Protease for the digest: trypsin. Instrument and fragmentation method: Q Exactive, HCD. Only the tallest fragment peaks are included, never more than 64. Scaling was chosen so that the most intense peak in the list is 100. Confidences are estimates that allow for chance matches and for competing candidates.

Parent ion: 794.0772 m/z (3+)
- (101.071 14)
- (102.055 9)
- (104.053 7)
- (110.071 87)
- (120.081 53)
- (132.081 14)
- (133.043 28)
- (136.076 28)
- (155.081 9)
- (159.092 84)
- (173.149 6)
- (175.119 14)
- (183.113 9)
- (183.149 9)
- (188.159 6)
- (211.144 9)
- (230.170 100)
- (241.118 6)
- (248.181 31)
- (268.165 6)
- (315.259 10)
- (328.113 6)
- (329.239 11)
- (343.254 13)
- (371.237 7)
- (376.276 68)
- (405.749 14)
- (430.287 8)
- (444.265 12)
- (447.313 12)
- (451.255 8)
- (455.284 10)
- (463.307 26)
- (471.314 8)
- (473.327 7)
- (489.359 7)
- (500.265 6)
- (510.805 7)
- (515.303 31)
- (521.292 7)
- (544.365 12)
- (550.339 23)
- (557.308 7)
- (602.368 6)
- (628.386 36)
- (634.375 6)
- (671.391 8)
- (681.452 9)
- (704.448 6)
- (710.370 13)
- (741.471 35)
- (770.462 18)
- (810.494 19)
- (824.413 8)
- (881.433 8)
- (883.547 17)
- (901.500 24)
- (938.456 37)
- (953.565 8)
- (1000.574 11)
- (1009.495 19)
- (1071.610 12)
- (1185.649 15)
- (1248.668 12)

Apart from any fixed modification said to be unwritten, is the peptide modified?
Yes, it carries a TMT 6/10/11-plex tag on the N-terminus, carbamidomethylation on C6, carbamidomethylation on C16 and a TMT 6/10/11-plex tag on K19.

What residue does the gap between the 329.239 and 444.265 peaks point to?
The distance between the peaks is 115.026, which fits the residue mass of aspartate (D), 115.027.

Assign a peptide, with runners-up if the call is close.
[+229.1629]-VDAILC[+57.0215]VAGGWAGGNC[+57.0215]SSK[+229.1629] [very high]

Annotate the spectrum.
y1 376.276, y2 463.307, y3 550.339, y4 710.370, y5 824.413, y6 881.433, y7 938.456, y8 1009.495, b1 329.239, b2 444.265, b3 515.303, b4 628.386, b5 741.471, b6 901.500, b7 1000.574, b8 1071.610, b10 1185.649, immonium C(cam) 133.043, immonium W 159.092, intact tag 230.170

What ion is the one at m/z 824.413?
mz=824.413; ion=y5; description=the last 5 residues (NCSSK), charge 1+